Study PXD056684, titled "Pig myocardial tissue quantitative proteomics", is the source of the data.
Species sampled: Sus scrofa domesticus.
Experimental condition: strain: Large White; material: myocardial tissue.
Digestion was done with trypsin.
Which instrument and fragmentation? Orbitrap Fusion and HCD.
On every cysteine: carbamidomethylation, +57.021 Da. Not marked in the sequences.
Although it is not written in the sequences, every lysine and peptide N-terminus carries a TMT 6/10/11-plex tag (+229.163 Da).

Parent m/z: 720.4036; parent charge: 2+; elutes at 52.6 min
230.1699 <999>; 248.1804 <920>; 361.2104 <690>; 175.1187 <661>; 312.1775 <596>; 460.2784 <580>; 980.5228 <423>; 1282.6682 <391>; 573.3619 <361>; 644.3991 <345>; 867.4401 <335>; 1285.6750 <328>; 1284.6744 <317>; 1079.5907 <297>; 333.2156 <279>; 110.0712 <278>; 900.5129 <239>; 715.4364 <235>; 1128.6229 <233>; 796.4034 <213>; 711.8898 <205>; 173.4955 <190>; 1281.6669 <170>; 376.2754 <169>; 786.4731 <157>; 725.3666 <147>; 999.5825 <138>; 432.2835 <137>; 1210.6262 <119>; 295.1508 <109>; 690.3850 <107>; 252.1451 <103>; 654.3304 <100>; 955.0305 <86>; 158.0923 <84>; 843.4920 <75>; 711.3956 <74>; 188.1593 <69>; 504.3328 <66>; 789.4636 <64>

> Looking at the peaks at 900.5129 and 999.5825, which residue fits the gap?
It works out to 99.0696, which fits valine (V) (residue mass 99.0684).

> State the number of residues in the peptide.
12 amino acid residues.

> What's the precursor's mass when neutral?
1438.793 Da, calculated as (m/z − 1.00728) × 2.

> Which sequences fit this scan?
MVLAAAGGVEHR [0.99]

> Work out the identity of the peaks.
{"110.0712": "imm(H)", "158.0923": "y1-NH3", "175.1187": "y1", "230.1699": "intact tag", "295.1508": "y2-NH3", "312.1775": "y2", "333.2156": "a1", "361.2104": "b1", "432.2835": "a2", "460.2784": "b2", "573.3619": "b3", "644.3991": "b4", "654.3304": "y6", "711.3956": "precursor-H2O(2+)", "711.8898": "precursor-NH3(2+)", "715.4364": "b5", "725.3666": "y7", "786.4731": "b6", "796.4034": "y8", "843.4920": "b7", "867.4401": "y9", "900.5129": "b8", "980.5228": "y10", "999.5825": "b9", "1079.5907": "y11", "1128.6229": "b10"}

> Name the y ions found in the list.
y1, y2, y6, y7, y8, y9, y10 and y11.

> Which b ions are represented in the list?
b1, b2, b3, b4, b5, b6, b7, b8, b9 and b10.

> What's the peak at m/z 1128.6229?
It is b10 at m/z 1128.6229: the first 10 residues (MVLAAAGGVE), charge 1+.

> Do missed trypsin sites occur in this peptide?
None were missed.